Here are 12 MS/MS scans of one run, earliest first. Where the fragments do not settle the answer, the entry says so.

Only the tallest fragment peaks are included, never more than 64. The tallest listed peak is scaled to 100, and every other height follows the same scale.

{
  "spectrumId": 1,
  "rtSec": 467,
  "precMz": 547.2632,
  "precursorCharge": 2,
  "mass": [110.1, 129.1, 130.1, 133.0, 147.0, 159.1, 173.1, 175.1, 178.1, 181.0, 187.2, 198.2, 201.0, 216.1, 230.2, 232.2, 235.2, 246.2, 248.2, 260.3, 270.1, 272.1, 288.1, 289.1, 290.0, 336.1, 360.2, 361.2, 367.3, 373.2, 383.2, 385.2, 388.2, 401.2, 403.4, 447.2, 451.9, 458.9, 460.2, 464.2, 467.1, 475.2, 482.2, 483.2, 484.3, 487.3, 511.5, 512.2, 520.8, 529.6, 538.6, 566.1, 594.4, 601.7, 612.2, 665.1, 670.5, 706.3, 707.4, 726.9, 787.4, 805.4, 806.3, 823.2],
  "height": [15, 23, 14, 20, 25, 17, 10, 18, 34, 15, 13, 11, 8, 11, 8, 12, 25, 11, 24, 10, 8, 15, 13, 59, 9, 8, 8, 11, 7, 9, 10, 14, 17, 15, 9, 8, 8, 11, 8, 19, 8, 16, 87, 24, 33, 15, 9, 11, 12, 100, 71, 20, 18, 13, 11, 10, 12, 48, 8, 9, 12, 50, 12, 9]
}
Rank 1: C(+57.02)QVSHPHTK
Confidence: 99%
Precursor mass error: -1.5 ppm
Source protein: A-kinase anchor protein 13 (AKAP13, Q12802)
Protein's organism: Homo sapiens
Peak identities: Imm-H = 110.1, y1-H2O = 129.1, a1 = 133.0, y1 = 147.0, y2-H2O = 230.2, y2 = 248.2, b2-NH3 = 272.1, b2 = 289.1, a3 = 360.2, y3-H2O = 367.3, y3 = 385.2, b3 = 388.2, y7++ = 403.4, y4-H2O = 464.2, b4 = 475.2, y4 = 482.2, y4 M+1 = 483.2, precursor-H2O++ = 538.6, b5 = 612.2, y6 = 706.3, y6 M+1 = 707.4, y7-H2O = 787.4, y7 = 805.4, y7 M+1 = 806.3

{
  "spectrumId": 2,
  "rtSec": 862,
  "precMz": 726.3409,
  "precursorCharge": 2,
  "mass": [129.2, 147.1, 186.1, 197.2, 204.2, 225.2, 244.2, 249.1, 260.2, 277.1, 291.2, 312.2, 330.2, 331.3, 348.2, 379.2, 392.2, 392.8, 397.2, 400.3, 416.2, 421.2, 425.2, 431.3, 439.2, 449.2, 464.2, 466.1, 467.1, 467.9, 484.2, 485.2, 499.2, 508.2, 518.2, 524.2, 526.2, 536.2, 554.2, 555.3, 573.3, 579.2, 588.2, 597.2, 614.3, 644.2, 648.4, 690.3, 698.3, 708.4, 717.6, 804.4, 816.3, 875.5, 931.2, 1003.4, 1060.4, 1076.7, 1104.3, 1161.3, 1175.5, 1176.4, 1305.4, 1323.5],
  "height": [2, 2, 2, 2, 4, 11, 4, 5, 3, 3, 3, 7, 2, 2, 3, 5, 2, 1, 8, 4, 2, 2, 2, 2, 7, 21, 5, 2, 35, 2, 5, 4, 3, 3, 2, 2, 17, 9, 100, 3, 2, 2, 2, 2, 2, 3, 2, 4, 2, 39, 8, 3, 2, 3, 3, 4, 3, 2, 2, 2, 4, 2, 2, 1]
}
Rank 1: (+57.02)-RDLMAC(+57.02)AQTGSGK
Confidence: 65%
Close rivals: RD(+57.02)LMAC(+57.02)AQTGSGK 5%
Positional isomers that this scan does not fully resolve.
Peak identities (best match): y1-H2O = 129.2, y1 = 147.1, y2 = 204.2, y3 = 291.2, b2-NH3 = 312.2, y4 = 348.2, y5 = 449.2, b5 = 644.2, b6 = 804.4, b7 = 875.5, b8 = 1003.4, b10 = 1161.3, b12 = 1305.4

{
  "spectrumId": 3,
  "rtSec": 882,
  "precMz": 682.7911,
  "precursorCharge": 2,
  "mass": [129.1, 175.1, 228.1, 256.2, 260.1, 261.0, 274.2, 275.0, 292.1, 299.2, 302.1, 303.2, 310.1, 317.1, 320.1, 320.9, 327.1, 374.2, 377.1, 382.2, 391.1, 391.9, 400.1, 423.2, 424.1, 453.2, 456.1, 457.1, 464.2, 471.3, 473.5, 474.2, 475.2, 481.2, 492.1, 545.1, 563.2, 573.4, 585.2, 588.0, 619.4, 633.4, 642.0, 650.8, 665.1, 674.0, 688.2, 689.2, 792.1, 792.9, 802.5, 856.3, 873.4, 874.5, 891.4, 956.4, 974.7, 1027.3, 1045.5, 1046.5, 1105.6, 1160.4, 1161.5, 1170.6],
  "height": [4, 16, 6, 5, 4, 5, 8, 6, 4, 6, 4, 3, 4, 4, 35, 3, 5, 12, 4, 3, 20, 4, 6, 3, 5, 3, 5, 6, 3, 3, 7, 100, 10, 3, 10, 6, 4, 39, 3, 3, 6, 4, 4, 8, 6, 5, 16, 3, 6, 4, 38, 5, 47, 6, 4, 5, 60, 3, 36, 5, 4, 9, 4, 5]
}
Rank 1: (+57.02)-M(+15.99)DATANDVPSDR
Confidence: 80%
Close rivals: M(+15.99)D(+57.02)ATANDVPSDR 10%
Positional isomers that this scan does not fully resolve.
Source protein: Protein disulfide-isomerase A4 (PDIA4, P13667)
Protein's organism: Homo sapiens
Peak identities (best match): y1 = 175.1, a2 = 292.1, b2-H2O = 302.1, b2 = 320.1, b3-NH3 = 374.2, y3 = 377.1, b3 = 391.1, b3 M+1 = 391.9, y4-H2O = 456.1, y4-NH3 = 457.1, a4 = 464.2, y4 = 474.2, y4 M+1 = 475.2, b4 = 492.1, b5 = 563.2, y5 = 573.4, y6 = 688.2, y6 M+1 = 689.2, y7 = 802.5, y8-NH3 = 856.3, y8 = 873.4, b8 = 891.4, y9-H2O = 956.4, y9 = 974.7, y10 = 1045.5, y10 M+1 = 1046.5, y11 = 1160.4, y11 M+1 = 1161.5

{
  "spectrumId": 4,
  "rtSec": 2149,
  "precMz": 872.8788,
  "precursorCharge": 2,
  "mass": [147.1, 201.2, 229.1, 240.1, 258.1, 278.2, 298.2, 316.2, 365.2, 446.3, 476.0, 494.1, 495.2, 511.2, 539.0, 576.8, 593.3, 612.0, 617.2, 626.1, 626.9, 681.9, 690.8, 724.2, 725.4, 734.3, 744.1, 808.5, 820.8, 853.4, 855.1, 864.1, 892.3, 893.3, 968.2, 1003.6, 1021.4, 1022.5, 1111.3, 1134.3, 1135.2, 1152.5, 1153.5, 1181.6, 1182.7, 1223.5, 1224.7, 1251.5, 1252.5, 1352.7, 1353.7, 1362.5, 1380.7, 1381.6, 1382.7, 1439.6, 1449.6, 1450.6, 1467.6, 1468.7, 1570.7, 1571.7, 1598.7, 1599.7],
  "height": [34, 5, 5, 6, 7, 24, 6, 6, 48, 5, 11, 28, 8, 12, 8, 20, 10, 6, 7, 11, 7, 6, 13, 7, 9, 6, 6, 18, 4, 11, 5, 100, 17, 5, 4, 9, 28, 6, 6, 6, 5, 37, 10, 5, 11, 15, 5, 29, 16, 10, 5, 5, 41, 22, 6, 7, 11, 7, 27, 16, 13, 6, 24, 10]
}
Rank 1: EQAERYDEMVESMK
Confidence: 99%
Precursor mass error: -0.8 ppm
Source protein: 14-3-3 protein epsilon (YWHAE, P62258)
Protein's organism: Homo sapiens
Peak identities: y1 = 147.1, b2-H2O = 240.1, b2 = 258.1, y2 = 278.2, y3 = 365.2, y4 = 494.1, y4 M+1 = 495.2, b8++ = 511.2, b9++ = 576.8, y5 = 593.3, b11++ = 690.8, y6 = 724.2, b12++ = 734.3, y13++ = 808.5, y7 = 853.4, precursor-H2O++ = 864.1, b7 = 892.3, b7 M+1 = 893.3, b8 = 1021.4, b8 M+1 = 1022.5, b9 = 1152.5, b9 M+1 = 1153.5, a10 = 1223.5, b10 = 1251.5, b10 M+1 = 1252.5, b11-H2O = 1362.5, b11 = 1380.7, b11 M+1 = 1381.6, a12 = 1439.6, b12-H2O = 1449.6, b12 = 1467.6, b12 M+1 = 1468.7, b13 = 1598.7, b13 M+1 = 1599.7

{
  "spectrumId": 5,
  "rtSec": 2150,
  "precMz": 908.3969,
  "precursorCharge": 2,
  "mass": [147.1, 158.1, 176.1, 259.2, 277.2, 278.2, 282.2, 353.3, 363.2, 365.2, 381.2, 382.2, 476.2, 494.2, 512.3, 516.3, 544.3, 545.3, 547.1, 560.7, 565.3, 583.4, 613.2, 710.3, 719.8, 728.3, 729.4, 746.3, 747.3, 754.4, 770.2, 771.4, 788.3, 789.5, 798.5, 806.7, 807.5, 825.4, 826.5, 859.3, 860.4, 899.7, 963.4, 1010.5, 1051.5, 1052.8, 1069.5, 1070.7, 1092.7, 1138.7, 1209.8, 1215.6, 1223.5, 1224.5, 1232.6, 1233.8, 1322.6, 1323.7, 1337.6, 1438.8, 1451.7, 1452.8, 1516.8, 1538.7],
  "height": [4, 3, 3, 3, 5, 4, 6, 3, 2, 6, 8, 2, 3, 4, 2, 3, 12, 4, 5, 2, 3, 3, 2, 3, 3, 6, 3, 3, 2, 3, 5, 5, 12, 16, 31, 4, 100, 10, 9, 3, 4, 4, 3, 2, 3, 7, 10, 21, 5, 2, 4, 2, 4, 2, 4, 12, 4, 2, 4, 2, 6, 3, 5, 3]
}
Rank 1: AEQAERYDEMVESMK
Confidence: 90%
Precursor mass error: -1.2 ppm
Source protein: 14-3-3 protein epsilon (YWHAE, P62258)
Protein's organism: Homo sapiens
Peak identities: y1 = 147.1, y3 = 365.2, y4 = 494.2, b5-NH3 = 512.3, b8 = 963.4, b9 = 1092.7, b10 = 1223.5, b10 M+1 = 1224.5, b11 = 1322.6, b11 M+1 = 1323.7, b12 = 1451.7, b12 M+1 = 1452.8, b13 = 1538.7

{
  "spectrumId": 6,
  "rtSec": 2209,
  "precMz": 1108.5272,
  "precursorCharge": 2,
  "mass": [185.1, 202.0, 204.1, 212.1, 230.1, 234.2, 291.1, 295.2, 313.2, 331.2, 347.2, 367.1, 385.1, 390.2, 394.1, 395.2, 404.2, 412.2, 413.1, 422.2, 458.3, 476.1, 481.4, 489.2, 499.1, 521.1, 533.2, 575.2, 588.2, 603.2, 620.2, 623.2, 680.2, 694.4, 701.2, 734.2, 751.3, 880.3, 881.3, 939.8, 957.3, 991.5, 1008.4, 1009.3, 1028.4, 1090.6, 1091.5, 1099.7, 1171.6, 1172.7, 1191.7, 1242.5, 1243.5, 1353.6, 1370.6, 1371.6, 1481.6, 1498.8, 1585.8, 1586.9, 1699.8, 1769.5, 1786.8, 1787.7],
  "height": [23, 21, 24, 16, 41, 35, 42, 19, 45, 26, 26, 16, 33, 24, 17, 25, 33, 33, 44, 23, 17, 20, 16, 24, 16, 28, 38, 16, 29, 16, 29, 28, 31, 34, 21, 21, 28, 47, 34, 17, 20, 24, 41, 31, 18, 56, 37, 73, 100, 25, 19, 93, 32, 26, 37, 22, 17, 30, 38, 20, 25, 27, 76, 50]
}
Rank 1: QTTVSNSQQAYQEAFEISK(+57.02)
Confidence: 65%
Peak identities: a2 = 202.0, y1 = 204.1, b2-H2O = 212.1, b2 = 230.1, y2 = 291.1, b3-H2O = 313.2, b3 = 331.2, y3 = 404.2, b4-H2O = 412.2, b4-NH3 = 413.1, a5 = 489.2, b5-H2O = 499.1, y4 = 533.2, a6 = 603.2, y5 = 680.2, b7-NH3 = 701.2, y6 = 751.3, y7 = 880.3, y7 M+1 = 881.3, y8-NH3 = 991.5, y8 = 1008.4, y8 M+1 = 1009.3, b10-NH3 = 1028.4, precursor-H2O++ = 1099.7, y9 = 1171.6, y9 M+1 = 1172.7, y10 = 1242.5, y10 M+1 = 1243.5, y11-NH3 = 1353.6, y11 = 1370.6, y11 M+1 = 1371.6, y12-NH3 = 1481.6, y12 = 1498.8, y13 = 1585.8, y13 M+1 = 1586.9, y14 = 1699.8, y15 = 1786.8, y15 M+1 = 1787.7

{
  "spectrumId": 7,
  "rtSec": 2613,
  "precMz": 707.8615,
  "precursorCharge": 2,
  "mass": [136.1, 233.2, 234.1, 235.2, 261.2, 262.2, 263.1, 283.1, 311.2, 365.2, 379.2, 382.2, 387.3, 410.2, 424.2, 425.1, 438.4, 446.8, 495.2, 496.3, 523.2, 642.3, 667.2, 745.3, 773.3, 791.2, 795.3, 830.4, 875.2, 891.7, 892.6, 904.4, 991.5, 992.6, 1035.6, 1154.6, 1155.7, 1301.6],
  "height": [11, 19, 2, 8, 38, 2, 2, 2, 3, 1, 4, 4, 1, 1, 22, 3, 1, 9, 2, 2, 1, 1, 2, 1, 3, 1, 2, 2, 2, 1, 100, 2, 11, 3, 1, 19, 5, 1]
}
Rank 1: LFYVPQRPYMT
Confidence: 99%
Precursor mass error: -2.2 ppm
Source protein: ATP-binding cassette sub-family D member 3 (ABCD3, P28288)
Protein's organism: Homo sapiens
Peak identities: Imm-Y = 136.1, a2 = 233.2, b2 = 261.2, b3 = 424.2, b3 M+1 = 425.1, y7++ = 446.8, a4 = 495.2, y7 = 892.6, y8 = 991.5, y8 M+1 = 992.6, y9 = 1154.6, y9 M+1 = 1155.7

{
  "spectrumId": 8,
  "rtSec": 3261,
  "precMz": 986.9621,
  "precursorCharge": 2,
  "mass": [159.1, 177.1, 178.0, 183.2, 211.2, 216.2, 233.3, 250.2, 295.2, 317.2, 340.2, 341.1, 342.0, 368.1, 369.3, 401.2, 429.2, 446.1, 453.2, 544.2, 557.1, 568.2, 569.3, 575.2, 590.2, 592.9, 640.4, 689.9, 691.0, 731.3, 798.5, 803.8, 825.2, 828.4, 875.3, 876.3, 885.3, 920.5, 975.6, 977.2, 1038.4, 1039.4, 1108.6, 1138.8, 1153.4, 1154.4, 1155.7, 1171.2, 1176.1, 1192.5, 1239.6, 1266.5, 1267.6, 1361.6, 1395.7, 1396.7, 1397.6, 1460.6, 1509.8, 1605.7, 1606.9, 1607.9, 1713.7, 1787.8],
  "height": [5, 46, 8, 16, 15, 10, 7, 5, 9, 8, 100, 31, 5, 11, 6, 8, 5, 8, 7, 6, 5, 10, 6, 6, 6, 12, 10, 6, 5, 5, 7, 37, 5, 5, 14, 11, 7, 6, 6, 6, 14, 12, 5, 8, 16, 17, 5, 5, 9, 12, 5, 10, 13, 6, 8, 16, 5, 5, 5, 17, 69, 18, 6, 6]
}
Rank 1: (+57.02)-FYPLEIDYGQDEEAVK
Confidence: 80%
Peak identities: a1 = 177.1, y3 = 317.2, a2 = 340.2, b2 = 368.1, y4 = 446.1, y10-H2O++ = 568.2, y5 = 575.2, y14++ = 803.8, y8 = 875.3, y9 = 1038.4, y9 M+1 = 1039.4, y10 = 1153.4, y11 = 1266.5, y12 = 1395.7, y14 = 1605.7

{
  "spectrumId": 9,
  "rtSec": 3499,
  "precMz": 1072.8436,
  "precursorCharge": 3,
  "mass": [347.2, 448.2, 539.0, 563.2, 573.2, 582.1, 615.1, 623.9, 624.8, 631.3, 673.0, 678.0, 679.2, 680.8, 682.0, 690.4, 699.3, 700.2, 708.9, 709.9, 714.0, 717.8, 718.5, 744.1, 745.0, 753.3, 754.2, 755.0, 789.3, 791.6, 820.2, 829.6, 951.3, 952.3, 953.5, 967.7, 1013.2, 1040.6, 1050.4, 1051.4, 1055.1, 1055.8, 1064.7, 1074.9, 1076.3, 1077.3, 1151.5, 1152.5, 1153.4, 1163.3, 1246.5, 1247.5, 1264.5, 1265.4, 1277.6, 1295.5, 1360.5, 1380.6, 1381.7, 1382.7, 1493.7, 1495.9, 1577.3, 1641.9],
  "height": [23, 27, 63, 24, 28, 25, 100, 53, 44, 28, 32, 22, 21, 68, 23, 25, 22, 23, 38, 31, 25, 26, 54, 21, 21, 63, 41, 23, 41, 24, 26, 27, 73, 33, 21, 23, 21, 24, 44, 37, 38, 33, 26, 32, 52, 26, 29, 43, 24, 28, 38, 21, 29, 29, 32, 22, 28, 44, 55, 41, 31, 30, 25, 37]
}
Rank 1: (+57.02)-GQFHEYQESTIGAAFLTQTVC(+57.02)LDDTTVK
Confidence: 55%
Close rivals: GQFH(+57.02)EYQESTIGAAFLTQTVC(+57.02)LDDTTVK 10%
Positional isomers that this scan does not fully resolve.
Peak identities (best match): y3 = 347.2, y4 = 448.2, b8++ = 539.0, y5 = 563.2, b9++ = 582.1, b12++ = 717.8, b13++ = 753.3, b14++ = 789.3, y7 = 791.6, y8 = 951.3, y8 M+1 = 952.3, y9 = 1050.4, y9 M+1 = 1051.4, b19-H2O++ = 1074.9, b8 = 1076.3, b8 M+1 = 1077.3, y10 = 1151.5, b9 = 1163.3, b10-H2O = 1246.5, b10-H2O M+1 = 1247.5, b10 = 1264.5, b10 M+1 = 1265.4, b11-NH3 = 1360.5, y12 = 1380.6, y13 = 1493.7

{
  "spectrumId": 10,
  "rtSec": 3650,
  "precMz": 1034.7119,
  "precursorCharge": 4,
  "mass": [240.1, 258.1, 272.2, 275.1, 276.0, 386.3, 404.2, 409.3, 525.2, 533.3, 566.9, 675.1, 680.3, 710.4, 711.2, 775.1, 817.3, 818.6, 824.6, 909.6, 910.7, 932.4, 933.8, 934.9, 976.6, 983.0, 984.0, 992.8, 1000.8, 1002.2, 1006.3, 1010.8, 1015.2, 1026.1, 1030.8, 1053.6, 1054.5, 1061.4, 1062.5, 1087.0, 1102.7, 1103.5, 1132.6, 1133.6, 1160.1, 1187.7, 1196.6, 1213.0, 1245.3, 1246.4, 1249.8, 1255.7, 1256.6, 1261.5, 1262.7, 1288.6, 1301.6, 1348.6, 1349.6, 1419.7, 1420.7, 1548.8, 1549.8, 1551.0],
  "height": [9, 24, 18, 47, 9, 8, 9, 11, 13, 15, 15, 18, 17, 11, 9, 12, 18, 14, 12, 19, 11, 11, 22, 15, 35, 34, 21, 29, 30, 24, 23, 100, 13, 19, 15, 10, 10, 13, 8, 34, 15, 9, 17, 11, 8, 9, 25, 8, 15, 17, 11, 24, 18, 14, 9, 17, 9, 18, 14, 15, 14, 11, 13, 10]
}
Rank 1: HHFETLTES(+79.97)PC(+57.02)RELFPAALGDVEASEAEDHFFNPR
Confidence: 80%
Close rivals: HHFET(+79.97)LTESPC(+57.02)RELFPAALGDVEASEAEDHFFNPR 10%; HHFETLT(+79.97)ESPC(+57.02)RELFPAALGDVEASEAEDHFFNPR 10%
Positional isomers that this scan does not fully resolve.
Source protein: Isoform 4 of WD repeat-containing protein 62 (WDR62, O43379-4)
Protein's organism: Homo sapiens
Peak identities (best match): y2 = 272.2, b2 = 275.1, y3 = 386.3, b3-H2O = 404.2, y6++ = 409.3, y4 = 533.3, y9++ = 566.9, y5 = 680.3, b11++ or y12++ = 710.4, y13++ = 775.1, y6 = 817.3, b14++ = 909.6, y7 = 932.4, b26+++ or y18++ = 1002.2, b27+++ = 1026.1, b18-H3PO4++ = 1053.6, y8 = 1061.4, y8 M+1 = 1062.5, b18++ = 1102.7, y9 = 1132.6, y9 M+1 = 1133.6, y21++ = 1160.1, b20++ = 1187.7, b21++ = 1245.3, y10 = 1261.5, y10 M+1 = 1262.7, y11 = 1348.6, y11 M+1 = 1349.6, y12 = 1419.7, y12 M+1 = 1420.7, y13 = 1548.8, y13 M+1 = 1549.8

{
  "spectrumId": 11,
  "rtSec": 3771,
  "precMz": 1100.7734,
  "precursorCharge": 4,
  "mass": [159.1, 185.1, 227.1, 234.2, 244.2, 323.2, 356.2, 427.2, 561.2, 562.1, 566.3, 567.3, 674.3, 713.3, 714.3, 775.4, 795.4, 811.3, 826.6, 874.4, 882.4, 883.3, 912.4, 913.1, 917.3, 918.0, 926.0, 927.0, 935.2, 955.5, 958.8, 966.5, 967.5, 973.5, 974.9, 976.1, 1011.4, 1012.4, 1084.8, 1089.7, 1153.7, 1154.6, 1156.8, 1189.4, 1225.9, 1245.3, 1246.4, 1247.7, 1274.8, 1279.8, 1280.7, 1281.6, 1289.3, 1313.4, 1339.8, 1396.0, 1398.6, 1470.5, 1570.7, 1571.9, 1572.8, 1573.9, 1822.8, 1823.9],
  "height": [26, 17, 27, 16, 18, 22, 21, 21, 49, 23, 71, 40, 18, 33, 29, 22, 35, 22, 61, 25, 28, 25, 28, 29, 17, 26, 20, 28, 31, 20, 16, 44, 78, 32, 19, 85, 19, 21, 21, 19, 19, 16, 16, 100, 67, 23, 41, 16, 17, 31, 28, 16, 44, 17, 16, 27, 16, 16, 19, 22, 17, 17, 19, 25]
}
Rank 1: RM(+15.99)QDYQDSC(+57.02)ILHSLSVPEEAISPGVTASWIEAHLPDDSK as its M+2 isotope
Confidence: 35%
Close rivals: RM(+15.99)Q(+0.98)DYQDSC(+57.02)ILHSLSVPEEAISPGVTASWIEAHLPDDSK as its M+1 isotope 35%; RM(+15.99)QDYQ(+0.98)DSC(+57.02)ILHSLSVPEEAISPGVTASWIEAHLPDDSK as its M+1 isotope 15%
A deamidated peptide is hard to tell from a heavier isotope of the unmodified one.
Source protein: Ubiquitin carboxyl-terminal hydrolase 8 (USP8, P40818)
Protein's organism: Homo sapiens
Peak identities (best match): Imm-W = 159.1, y2 = 234.2, y5 = 561.2, y5 M+1 = 562.1, y6 = 674.3, y7 = 811.3, y8 = 882.4, b15++ = 926.0, y18++ = 955.5, y9 = 1011.4, y19++ or a8 = 1012.4, b21++ = 1245.3, y24++ = 1274.8, b10 = 1313.4, a11 = 1398.6, y17 or a15 = 1822.8

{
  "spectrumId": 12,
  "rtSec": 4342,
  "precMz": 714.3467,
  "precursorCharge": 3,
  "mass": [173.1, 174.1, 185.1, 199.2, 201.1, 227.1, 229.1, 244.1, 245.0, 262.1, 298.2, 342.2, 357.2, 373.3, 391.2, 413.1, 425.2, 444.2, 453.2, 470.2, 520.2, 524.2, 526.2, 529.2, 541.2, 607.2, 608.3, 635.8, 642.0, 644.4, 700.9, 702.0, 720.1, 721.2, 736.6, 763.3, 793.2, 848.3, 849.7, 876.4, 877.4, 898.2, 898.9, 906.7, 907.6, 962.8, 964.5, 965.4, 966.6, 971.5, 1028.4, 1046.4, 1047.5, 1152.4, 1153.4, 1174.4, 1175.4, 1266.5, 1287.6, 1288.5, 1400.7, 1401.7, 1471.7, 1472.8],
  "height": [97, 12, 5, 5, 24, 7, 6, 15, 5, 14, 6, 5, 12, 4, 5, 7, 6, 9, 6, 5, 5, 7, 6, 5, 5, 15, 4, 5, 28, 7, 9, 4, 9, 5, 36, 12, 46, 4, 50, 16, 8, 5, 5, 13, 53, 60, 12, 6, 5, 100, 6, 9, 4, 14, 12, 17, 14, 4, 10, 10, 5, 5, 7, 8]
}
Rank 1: none found

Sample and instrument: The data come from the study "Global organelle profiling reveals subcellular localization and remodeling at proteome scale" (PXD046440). The study's record names Homo sapiens and Human coronavirus OC43. Sample conditions: strain: HEK293; material: cells. Digested with trypsin. Peptides were fragmented with HCD and the spectra were recorded on Orbitrap Fusion Lumos. Fragments were measured at unit resolution, so match them within 0.5 m/z.